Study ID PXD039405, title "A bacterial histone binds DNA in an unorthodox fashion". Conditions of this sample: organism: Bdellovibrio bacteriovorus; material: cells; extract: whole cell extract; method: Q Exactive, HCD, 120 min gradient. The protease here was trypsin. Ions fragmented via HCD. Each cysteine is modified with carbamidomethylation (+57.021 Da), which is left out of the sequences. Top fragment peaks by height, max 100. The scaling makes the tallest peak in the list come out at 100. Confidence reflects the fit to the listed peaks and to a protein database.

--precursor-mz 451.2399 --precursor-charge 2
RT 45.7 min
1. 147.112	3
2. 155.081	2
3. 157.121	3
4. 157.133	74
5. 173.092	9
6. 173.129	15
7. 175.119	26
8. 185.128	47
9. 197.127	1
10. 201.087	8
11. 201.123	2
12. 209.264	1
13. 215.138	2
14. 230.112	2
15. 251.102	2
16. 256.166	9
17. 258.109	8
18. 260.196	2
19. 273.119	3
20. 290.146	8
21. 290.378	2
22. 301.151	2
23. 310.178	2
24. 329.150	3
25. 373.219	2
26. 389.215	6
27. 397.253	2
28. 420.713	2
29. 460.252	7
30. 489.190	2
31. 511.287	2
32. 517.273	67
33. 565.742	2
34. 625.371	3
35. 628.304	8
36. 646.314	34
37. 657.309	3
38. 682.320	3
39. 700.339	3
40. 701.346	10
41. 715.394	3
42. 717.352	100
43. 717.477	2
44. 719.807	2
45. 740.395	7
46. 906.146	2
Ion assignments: 175.119 = y1, 290.146 = y2, 389.215 = y3, 460.252 = y4, 517.273 = y5, 646.314 = y6, 717.352 = y7, 185.128 = b2, 256.166 = b3, 273.119 = y2-NH3, 628.304 = y6-H2O, 157.133 = a2, 173.092 = int AE-CO, 201.087 = int AE, 258.109 = int AEG
Rank 1: ALAEGAVDR
How sure: secure
Not ruled out: nothing close
PTMs: none
Calculated mass: 900.4665 Da
Share of listed intensity explained: 82%
Cleavages seen: 7 of 8
Source protein: Zn-dependent protease (B9G79_13770, A0A1Z3NAS2)
Residues: 207-215
Observed mass: 900.465 Da
Residues the ladder does not order: A1-L2